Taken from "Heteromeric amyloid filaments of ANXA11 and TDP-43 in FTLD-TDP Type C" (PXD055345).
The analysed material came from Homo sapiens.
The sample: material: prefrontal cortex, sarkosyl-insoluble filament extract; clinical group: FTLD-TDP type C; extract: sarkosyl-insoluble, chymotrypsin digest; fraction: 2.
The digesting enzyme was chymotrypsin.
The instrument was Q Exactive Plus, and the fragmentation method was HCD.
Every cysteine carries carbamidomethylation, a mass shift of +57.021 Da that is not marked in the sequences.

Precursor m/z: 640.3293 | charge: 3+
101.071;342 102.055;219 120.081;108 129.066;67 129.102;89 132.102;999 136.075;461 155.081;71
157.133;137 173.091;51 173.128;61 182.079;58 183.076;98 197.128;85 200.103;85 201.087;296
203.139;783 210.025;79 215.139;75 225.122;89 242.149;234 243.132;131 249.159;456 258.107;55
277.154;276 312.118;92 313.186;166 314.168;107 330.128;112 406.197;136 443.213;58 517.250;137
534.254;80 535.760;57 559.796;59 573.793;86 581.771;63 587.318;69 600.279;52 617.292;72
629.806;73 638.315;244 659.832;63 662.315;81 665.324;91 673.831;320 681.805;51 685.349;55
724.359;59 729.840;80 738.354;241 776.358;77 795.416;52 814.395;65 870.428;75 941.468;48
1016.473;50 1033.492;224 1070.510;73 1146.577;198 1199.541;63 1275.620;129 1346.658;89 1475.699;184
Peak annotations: y1 132.10; y2 203.14; b2 277.15; b3 406.20; b4 534.25; b5 662.32; b6 776.36; b8 1033.49; b8²⁺ 517.25; b9 1146.58; b9²⁺ 573.79; b10 1275.62; b10²⁺ 638.32; b11 1346.66; b11²⁺ 673.83; b12 1475.70; b12²⁺ 738.35; y3-H2O 313.19; y3-NH3 314.17; b8-NH3 1016.47; b10-NH3²⁺ 629.81; b11-NH3²⁺ 665.32; b12-NH3²⁺ 729.84; a2 249.16; int. EA-CO 173.09; int. EA-H2O 183.08; int. QA 200.10; int. EA 201.09; int. LE-CO 215.14; int. LE-H2O 225.12; int. IQ 242.15; int. LE 243.13; int. EQ 258.11; int. EAE-H2O 312.12; int. EAE 330.13; int. EIEA 443.21; imm Q 101.07; imm E 102.06; imm Y 136.08
Possible identities:
#1 YLEQQNKEIEAEIQAL 0.99
PTMs: none; Precursor mass error: -1.2 ppm; Share of listed intensity explained: 82%; Cleavages seen: 12 of 15; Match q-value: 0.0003; Protein: Neurofilament medium polypeptide (NEFM, P07197); Position in protein: 121-136; Termini: one end was not made by the enzyme; Order taken from the database: Y1-L2, K7-E8, I13-Q14